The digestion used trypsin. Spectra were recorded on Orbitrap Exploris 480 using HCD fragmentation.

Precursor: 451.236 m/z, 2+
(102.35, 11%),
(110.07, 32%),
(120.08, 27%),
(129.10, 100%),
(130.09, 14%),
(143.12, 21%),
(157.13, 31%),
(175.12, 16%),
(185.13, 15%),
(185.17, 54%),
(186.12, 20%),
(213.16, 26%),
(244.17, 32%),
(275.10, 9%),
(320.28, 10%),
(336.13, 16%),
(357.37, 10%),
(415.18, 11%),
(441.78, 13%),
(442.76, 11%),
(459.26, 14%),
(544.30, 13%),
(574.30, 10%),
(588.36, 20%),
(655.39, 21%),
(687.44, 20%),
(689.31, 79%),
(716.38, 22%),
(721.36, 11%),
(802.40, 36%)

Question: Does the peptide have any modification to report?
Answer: No, there is none to report.

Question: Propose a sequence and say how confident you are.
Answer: VLDDSQPK (firm)

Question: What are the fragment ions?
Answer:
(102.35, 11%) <n/a>,
(110.07, 32%) <n/a>,
(120.08, 27%) <n/a>,
(129.10, 100%) <y1-H2O>,
(130.09, 14%) <y1-NH3>,
(143.12, 21%) <n/a>,
(157.13, 31%) <n/a>,
(175.12, 16%) <n/a>,
(185.13, 15%) <n/a>,
(185.17, 54%) <a2>,
(186.12, 20%) <n/a>,
(213.16, 26%) <b2>,
(244.17, 32%) <y2>,
(275.10, 9%) <n/a>,
(320.28, 10%) <n/a>,
(336.13, 16%) <n/a>,
(357.37, 10%) <n/a>,
(415.18, 11%) <n/a>,
(441.78, 13%) <n/a>,
(442.76, 11%) <n/a>,
(459.26, 14%) <y4>,
(544.30, 13%) <n/a>,
(574.30, 10%) <n/a>,
(588.36, 20%) <n/a>,
(655.39, 21%) <n/a>,
(687.44, 20%) <n/a>,
(689.31, 79%) <y6>,
(716.38, 22%) <n/a>,
(721.36, 11%) <n/a>,
(802.40, 36%) <y7>